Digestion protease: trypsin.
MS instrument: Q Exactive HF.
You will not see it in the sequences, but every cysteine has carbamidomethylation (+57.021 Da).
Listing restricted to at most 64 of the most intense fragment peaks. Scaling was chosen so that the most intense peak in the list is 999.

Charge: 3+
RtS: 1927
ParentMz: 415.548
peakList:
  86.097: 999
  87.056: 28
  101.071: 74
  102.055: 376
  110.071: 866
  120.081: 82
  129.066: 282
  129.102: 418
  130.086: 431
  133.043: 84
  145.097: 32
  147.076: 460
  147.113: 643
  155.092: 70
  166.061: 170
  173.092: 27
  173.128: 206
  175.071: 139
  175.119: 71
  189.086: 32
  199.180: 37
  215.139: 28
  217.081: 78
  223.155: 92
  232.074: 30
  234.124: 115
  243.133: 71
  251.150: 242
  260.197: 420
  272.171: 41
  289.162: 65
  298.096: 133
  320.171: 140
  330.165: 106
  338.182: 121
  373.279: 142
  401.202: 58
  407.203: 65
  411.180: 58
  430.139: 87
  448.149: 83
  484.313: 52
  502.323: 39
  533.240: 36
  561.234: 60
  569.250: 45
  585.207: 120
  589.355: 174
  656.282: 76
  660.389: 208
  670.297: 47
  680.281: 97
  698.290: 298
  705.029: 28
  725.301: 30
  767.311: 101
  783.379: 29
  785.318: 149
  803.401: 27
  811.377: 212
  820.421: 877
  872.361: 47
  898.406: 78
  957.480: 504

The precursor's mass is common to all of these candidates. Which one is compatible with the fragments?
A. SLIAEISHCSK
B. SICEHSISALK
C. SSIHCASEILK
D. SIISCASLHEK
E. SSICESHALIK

Option: C; peptide: SSIHCASEILK. Series b and y, matched ions: 1 for A, 2 for B, 11 for C, 1 for D and 6 for E.

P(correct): 99%
Peak labels: y1 +K at 147.113; y2 +L at 260.197; y3 +I at 373.279; y4 +E at 502.323; y5 +S at 589.355; y6 +A at 660.389; y7 +C at 820.421; y8 +H at 957.480; b2 +SS at 175.071; b6 at 656.282; b8 +SE at 872.361; y1-H2O at 129.102; y1-NH3 at 130.086; y4-H2O at 484.313; y7-NH3 at 803.401; b4-H2O at 407.203; b7-H2O at 725.301; a2 at 147.076; internal SE-CO at 189.086; internal EI-CO at 215.139; internal SE at 217.081; internal IH-CO at 223.155; internal CA at 232.074; internal EI at 243.133; internal IH at 251.150; internal HC at 298.096; internal SIH-H2O at 320.171; internal SEI at 330.165; internal SIH at 338.182; internal ASEI at 401.202; internal IHC at 411.180; internal CASE at 448.149; L/I immonium at 86.097; E immonium at 102.055; H immonium at 110.071; C(cam) immonium at 133.043